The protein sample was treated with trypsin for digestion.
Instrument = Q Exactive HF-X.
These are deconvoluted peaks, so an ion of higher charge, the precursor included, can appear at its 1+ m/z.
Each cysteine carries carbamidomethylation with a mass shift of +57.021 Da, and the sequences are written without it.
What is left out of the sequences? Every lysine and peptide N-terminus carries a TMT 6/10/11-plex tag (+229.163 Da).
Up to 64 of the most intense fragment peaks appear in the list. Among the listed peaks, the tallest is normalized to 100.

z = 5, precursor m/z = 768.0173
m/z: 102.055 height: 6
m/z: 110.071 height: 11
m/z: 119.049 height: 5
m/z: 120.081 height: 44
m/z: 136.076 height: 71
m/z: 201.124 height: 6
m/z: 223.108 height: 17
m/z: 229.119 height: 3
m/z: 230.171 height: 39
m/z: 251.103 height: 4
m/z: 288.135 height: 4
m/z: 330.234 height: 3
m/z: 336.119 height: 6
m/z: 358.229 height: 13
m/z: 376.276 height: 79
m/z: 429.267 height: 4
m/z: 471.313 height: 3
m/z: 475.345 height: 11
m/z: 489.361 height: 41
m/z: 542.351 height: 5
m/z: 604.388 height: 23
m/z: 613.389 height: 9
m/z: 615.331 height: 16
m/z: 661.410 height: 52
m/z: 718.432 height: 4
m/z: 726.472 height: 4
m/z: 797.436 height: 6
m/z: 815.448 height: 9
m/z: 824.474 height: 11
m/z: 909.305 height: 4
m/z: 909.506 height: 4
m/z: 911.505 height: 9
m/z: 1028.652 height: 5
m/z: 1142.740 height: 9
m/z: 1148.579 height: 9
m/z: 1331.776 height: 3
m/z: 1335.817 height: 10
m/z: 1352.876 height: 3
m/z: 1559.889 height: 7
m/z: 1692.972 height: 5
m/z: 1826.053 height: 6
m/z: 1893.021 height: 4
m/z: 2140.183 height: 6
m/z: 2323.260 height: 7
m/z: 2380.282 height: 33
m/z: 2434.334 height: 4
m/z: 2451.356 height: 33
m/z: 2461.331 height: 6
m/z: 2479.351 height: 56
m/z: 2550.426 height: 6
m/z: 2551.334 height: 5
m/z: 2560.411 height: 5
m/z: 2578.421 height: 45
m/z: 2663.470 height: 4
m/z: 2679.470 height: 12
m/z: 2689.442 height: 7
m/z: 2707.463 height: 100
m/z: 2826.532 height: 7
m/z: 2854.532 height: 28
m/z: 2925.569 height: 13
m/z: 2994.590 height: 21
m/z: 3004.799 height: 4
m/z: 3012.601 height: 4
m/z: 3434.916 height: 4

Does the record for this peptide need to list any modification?
No, none to report.

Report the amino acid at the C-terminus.
Lysine, K.

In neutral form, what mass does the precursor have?
Subtract 1.00728 from the m/z and multiply the result by 5: 3835.050 Da.

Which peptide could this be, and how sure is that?
QAGEVTFADAHRPKLNEGVVEFASYGDLK
Est. probability: 99%

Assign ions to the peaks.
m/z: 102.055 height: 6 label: immonium E
m/z: 110.071 height: 11 label: immonium H
m/z: 119.049 height: 5 label: n/a
m/z: 120.081 height: 44 label: immonium F
m/z: 136.076 height: 71 label: immonium Y
m/z: 201.124 height: 6 label: int(VT)
m/z: 223.108 height: 17 label: int(SY-CO)
m/z: 229.119 height: 3 label: int(EV)
m/z: 230.171 height: 39 label: tag ion
m/z: 251.103 height: 4 label: int(SY)
m/z: 288.135 height: 4 label: n/a
m/z: 330.234 height: 3 label: a1
m/z: 336.119 height: 6 label: int(YGD)
m/z: 358.229 height: 13 label: b1
m/z: 376.276 height: 79 label: y1
m/z: 429.267 height: 4 label: b2
m/z: 471.313 height: 3 label: n/a
m/z: 475.345 height: 11 label: n/a
m/z: 489.361 height: 41 label: y2
m/z: 542.351 height: 5 label: n/a
m/z: 604.388 height: 23 label: y3
m/z: 613.389 height: 9 label: n/a
m/z: 615.331 height: 16 label: b4
m/z: 661.410 height: 52 label: y4
m/z: 718.432 height: 4 label: n/a
m/z: 726.472 height: 4 label: n/a
m/z: 797.436 height: 6 label: b6-H2O
m/z: 815.448 height: 9 label: b6
m/z: 824.474 height: 11 label: y5
m/z: 909.305 height: 4 label: n/a
m/z: 909.506 height: 4 label: n/a
m/z: 911.505 height: 9 label: y6
m/z: 1028.652 height: 5 label: n/a
m/z: 1142.740 height: 9 label: n/a
m/z: 1148.579 height: 9 label: b9
m/z: 1331.776 height: 3 label: n/a
m/z: 1335.817 height: 10 label: n/a
m/z: 1352.876 height: 3 label: n/a
m/z: 1559.889 height: 7 label: n/a
m/z: 1692.972 height: 5 label: n/a
m/z: 1826.053 height: 6 label: n/a
m/z: 1893.021 height: 4 label: n/a
m/z: 2140.183 height: 6 label: n/a
m/z: 2323.260 height: 7 label: b17
m/z: 2380.282 height: 33 label: b18
m/z: 2434.334 height: 4 label: n/a
m/z: 2451.356 height: 33 label: a19
m/z: 2461.331 height: 6 label: b19-H2O
m/z: 2479.351 height: 56 label: b19
m/z: 2550.426 height: 6 label: a20
m/z: 2551.334 height: 5 label: n/a
m/z: 2560.411 height: 5 label: b20-H2O
m/z: 2578.421 height: 45 label: b20
m/z: 2663.470 height: 4 label: n/a
m/z: 2679.470 height: 12 label: a21
m/z: 2689.442 height: 7 label: b21-H2O
m/z: 2707.463 height: 100 label: b21
m/z: 2826.532 height: 7 label: a22
m/z: 2854.532 height: 28 label: b22
m/z: 2925.569 height: 13 label: b23
m/z: 2994.590 height: 21 label: b24-H2O
m/z: 3004.799 height: 4 label: n/a
m/z: 3012.601 height: 4 label: b24
m/z: 3434.916 height: 4 label: n/a